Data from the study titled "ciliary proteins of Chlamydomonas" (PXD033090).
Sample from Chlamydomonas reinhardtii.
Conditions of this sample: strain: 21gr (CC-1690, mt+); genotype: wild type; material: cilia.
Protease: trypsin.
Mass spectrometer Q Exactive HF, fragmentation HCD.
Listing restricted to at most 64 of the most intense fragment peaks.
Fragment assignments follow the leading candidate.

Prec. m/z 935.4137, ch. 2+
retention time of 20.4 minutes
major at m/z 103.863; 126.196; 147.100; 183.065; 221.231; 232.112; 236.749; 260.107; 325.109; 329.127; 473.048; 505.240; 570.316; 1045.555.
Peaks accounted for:
- a2, 232.112
- y4, 505.240
- b3-H2O, 329.127
- b2, 260.107
Candidate sequences:
* C[+57.0215]VSATGPTC[+57.0215]TASTAPTC[+57.0215]K - 60%
Neutral mass: 1868.813 Da